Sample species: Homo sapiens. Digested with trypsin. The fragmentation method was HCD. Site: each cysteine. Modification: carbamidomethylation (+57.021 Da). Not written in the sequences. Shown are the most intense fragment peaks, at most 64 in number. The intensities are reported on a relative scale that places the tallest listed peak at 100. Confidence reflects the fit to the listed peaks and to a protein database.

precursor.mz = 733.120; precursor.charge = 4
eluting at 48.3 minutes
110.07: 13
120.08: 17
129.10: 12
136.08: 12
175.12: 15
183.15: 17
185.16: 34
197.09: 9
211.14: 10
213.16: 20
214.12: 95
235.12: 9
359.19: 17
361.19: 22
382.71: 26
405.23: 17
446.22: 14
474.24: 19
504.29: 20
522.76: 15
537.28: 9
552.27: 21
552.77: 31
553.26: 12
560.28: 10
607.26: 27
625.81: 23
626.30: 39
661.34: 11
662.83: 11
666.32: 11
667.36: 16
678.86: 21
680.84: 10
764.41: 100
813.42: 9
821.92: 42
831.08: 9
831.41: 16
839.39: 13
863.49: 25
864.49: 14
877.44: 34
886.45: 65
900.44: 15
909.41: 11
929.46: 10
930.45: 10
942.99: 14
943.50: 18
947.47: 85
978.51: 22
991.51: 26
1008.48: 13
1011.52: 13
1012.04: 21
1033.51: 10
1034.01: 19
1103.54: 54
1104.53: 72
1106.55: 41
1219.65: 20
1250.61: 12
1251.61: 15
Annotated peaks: 110.07 (imm H); 136.08 (imm Y); 175.12 (y1); 183.15 (internal PL-28); 185.16 (a2); 211.14 (internal PL); 213.16 (b2); 235.12 (internal PH); 382.71 (y6^2+); 405.23 (y3); 474.24 (b10^2+); 504.29 (y4); 522.76 (b11^2+); 661.34 (y17^3+); 667.36 (y5); 678.86 (y11^2+); 764.41 (y6); 813.42 (y14-17^2+); 821.92 (y14^2+); 831.08 (y23^3+); 877.44 (y15-18^2+); 886.45 (y15^2+); 929.46 (b10-18); 930.45 (b10-17); 942.99 (y16^2+); 943.50 (y16^2+ iso1); 947.47 (b10); 978.51 (y8); 991.51 (y17^2+); 1033.51 (b20^2+); 1034.01 (b20^2+ iso1); 1106.55 (y9); 1219.65 (y10)
Proposed sequence: VIQPHGGGSNPLEGTQHLQDVPYVMVR as its M+1 isotope [90%]
PTMs: none; Share of listed intensity explained: 54%; Bonds covered: 16 of 26; From protein: Desmoglein-2 (DSG2, Q14126); Neutral mass: 2928.451 Da (M+1 peak); Stretches of unproven order: V1-I2, Q3-P4, H5-N10, G14-Q16, M25-V26